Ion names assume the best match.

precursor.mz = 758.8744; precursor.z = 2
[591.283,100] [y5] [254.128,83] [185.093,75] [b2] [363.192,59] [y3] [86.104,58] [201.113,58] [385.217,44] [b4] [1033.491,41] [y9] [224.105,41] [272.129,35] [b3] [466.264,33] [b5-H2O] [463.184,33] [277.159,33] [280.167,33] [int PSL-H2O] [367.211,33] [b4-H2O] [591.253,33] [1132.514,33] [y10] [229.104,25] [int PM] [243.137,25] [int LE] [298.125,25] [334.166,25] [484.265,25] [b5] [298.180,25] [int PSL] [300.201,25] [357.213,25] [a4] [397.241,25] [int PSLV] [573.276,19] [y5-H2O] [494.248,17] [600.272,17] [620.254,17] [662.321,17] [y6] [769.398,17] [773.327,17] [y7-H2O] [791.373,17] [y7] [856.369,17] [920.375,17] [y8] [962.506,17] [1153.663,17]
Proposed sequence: SPSLVLEEAPMSEK, probability 0.99
Mods: none; Theoretical neutral mass: 1515.7491 Da; Matched intensity: 58%; Bonds covered: 9 of 13; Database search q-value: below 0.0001; Protein match: DNA repair protein RecN (recN, Q9ZJ80); Organism: Helicobacter pylori; Precursor neutral mass: 1515.734 Da; Order taken from the database: S1-P2, P10-M11, S12-K14

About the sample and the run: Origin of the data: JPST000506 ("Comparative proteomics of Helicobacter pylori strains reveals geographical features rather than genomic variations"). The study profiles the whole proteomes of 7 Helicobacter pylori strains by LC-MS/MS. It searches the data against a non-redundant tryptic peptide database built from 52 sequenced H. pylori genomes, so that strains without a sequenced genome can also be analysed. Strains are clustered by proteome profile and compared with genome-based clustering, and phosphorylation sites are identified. Conditions of this sample: organism: Helicobacter pylori. Proteolysis: trypsin.